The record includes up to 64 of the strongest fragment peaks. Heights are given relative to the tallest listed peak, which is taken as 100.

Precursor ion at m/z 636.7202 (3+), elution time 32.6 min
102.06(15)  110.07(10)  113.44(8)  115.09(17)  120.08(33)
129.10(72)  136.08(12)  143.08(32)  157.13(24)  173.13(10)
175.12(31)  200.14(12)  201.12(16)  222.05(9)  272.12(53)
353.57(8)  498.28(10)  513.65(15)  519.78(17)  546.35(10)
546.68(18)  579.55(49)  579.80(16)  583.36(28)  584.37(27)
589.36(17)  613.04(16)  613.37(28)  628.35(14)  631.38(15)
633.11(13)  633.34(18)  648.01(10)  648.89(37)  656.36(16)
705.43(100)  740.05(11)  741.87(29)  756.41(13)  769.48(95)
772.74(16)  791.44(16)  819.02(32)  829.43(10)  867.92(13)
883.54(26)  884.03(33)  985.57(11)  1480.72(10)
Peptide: AAEVKLESILPERLLAR [highly likely]
Mods: none
Molecular formula: C85H150N24O25
Precursor error: +9.6 ppm
Bond coverage: 8 of 16
Protein: GTP cyclohydrolase 1 type 2 homolog (DEACI_4038, A0A8S0Y4T4)
Position in protein: 204-220
Taxon: Acididesulfobacillus acetoxydans
Precursor neutral mass: 1907.139 Da
Order taken from the database: S8-A16
What each peak is: y1 at 175.12, y10(2+) at 584.37, y11(2+) at 648.89, y12(2+) at 705.43, y13(2+) at 769.48, y14(2+) at 819.02, y14(3+) at 546.35, y15(2+) at 883.54, y15(3+) at 589.36, y16(3+) at 613.04, b2 at 143.08, b3 at 272.12, a2 at 115.09, imm. E at 102.06, y16(3+) 13C at 613.37, y15(2+) 13C at 884.03

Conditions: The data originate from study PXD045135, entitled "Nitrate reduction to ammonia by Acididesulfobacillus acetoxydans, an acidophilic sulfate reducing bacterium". The analysed material came from Acididesulfobacillus acetoxydans. Protein digestion was performed with trypsin. Data were collected with HCD fragmentation on Orbitrap Exploris 480.